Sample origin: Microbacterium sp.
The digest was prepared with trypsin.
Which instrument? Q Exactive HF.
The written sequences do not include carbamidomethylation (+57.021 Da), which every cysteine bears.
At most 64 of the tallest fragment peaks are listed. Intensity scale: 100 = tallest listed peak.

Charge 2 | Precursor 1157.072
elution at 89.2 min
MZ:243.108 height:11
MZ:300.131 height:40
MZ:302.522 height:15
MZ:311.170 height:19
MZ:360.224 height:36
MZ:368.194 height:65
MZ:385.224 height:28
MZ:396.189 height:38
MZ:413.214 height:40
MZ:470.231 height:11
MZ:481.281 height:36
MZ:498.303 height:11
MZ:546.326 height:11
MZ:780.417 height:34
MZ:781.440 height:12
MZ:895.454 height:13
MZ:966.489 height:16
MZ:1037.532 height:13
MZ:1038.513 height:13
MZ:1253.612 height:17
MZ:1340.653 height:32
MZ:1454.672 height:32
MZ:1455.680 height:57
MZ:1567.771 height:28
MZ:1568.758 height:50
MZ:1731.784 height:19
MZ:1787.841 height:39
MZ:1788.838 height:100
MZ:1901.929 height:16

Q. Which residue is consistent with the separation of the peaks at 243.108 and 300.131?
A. A residue mass of 57.021, that of glycine (G), matches the observed gap of 57.023.

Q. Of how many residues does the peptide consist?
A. Number of residues: 23.

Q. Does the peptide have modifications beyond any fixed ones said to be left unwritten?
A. Modifications to report: none.

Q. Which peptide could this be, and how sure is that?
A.
  GGQGLIGYIDSSQAADFSSVNVK [0.99]

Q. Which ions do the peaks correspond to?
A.
243.108 b3
300.131 b4
360.224 y3
396.189 b5-NH3
413.214 b5
546.326 y5
780.417 y7
895.454 y8
966.489 y9
1037.532 y10
1454.672 y14
1567.771 y15
1787.841 y17

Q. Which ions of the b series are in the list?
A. b3, b4 and b5.

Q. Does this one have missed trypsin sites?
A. None.

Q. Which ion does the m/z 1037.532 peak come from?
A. You are looking at y10 at m/z 1037.532, which corresponds to the last 10 residues (AADFSSVNVK), charge 1+.